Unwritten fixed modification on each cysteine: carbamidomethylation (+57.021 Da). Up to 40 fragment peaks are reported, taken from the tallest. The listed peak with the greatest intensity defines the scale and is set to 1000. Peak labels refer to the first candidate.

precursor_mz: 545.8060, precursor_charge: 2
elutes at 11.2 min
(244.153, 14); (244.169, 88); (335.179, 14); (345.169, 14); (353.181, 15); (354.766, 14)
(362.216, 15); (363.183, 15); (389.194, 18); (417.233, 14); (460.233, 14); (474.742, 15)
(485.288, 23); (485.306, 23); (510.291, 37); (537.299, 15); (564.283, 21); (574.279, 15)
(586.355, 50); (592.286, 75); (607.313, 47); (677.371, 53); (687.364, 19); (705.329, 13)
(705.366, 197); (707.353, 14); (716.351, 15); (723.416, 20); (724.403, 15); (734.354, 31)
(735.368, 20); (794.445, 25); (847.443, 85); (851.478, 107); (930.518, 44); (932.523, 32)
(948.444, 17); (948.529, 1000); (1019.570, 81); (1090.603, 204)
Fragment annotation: y2 244.169; y5 485.306; y6 586.355; y7 723.416; y7^2 362.216; y8 794.445; y9 851.478; y10 948.529; y11 1019.570; y11^2 510.291; b9 734.354; b10 847.443; y9-18^2 417.233; y10-18 930.518; b9-18 716.351; precursor-17^2 537.299; precursor 1090.603
Top candidate: AAPGAHTGAIPK (99%)
Mods: none
Formula: C48H79N15O14
Mass error: +4.0 ppm
Share of listed intensity explained: 73%
Cleavages seen: 9 of 11
From protein: Armadillo repeat-containing X-linked protein 2 (Armcx2, Q6A058)
Location: 410-421
Species: Mus musculus

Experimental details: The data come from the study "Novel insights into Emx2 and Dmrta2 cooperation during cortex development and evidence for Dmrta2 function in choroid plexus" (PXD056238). Organism: Mus musculus. Enzymatic digestion was performed using trypsin. Measurements were performed with timsTOF Pro as the instrument.